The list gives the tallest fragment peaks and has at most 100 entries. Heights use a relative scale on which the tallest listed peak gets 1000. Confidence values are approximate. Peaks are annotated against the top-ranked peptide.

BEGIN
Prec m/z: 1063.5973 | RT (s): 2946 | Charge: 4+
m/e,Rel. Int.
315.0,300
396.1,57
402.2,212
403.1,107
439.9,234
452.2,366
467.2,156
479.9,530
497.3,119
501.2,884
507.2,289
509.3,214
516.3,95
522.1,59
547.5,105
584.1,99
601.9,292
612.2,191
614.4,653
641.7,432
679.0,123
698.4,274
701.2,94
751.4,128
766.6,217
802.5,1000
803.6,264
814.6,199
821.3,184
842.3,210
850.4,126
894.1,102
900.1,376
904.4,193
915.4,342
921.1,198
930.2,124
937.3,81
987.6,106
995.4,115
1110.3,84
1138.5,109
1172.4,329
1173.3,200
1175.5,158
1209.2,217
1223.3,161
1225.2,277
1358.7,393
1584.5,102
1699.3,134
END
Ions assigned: 402.2 = y3; 501.2 = y4; 614.4 = y5; 802.5 = y7; 915.4 = y8; 1172.4 = y11; 751.4 = y14^2; 814.6 = b8; 497.3 = b5-H2O; 698.4 = y6-NH3 or b7-NH3; 803.6 = y7 iso1; 1173.3 = y11 iso1
Interpretation: ISSVQSIVPALEIANAHRKPLVIIAEDVDGEALSTLVLNR
Match confidence: 0.90
Monoisotopic mass: 4250.3638 Da
Precursor error: -0.9 ppm
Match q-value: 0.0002
Taxon: Mus musculus

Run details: Species: Mus musculus. Proteins were cut into peptides with trypsin. The instrument in this experiment was LTQ Orbitrap Velos. Fragment m/z values are accurate only to about 0.5.